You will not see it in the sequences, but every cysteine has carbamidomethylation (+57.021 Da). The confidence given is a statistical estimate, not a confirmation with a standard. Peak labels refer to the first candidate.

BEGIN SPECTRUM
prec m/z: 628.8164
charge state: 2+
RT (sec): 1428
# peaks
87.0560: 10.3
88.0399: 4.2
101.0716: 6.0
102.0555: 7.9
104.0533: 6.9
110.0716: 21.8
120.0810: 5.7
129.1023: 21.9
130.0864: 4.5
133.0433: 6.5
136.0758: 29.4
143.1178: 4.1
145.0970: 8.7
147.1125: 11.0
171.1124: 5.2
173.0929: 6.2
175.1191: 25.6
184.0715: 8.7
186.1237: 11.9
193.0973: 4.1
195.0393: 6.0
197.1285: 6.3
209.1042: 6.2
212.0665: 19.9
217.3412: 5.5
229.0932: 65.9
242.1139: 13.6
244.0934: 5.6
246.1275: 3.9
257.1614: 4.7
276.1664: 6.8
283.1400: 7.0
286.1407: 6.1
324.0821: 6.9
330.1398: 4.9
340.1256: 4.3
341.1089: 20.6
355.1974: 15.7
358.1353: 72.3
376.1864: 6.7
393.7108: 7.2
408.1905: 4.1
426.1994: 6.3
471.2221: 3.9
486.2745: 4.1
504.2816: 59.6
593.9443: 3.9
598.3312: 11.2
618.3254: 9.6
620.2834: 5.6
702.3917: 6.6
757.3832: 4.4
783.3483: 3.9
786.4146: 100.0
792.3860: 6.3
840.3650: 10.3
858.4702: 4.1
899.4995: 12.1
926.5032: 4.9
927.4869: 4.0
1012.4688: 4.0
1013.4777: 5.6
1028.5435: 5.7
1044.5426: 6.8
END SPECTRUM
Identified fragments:
m/z 147.1125: y1 +K
m/z 504.2816: y4 +PPY
m/z 618.3254: y5 +N
m/z 786.4146: y7 +PA
m/z 393.7108: y7++
m/z 899.4995: y8 +I
m/z 1028.5435: y9 +E
m/z 229.0932: b2 +NN
m/z 358.1353: b3 +E
m/z 471.2221: b4 +I
m/z 129.1023: y1-H2O
m/z 130.0864: y1-NH3
m/z 486.2745: y4-H2O
m/z 212.0665: b2-NH3
m/z 340.1256: b3-H2O
m/z 341.1089: b3-NH3
m/z 87.0560: a1
m/z 330.1398: a3
m/z 244.0934: int. NE
m/z 283.1400: int. PAN
m/z 102.0555: imm. E
m/z 136.0758: imm. Y
Candidate: NNEIPANPPYK
ID confidence: confident, 99%
Modified residues: none | Molecular formula: C56H85N15O18 | Calculated mass: 1255.6197 Da | Neutral mass: 1255.618 Da

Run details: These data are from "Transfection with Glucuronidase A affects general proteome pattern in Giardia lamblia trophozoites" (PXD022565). The sample originates from Giardia duodenalis assemblage B. The sample: strain: WBC6; material: trophozoites; genotype: wild type (untransfected); medium: modified TYI-S-33. The peptides come from proteins digested with trypsin. Mass spectrometer: Q Exactive HF. Fragmentation method: HCD.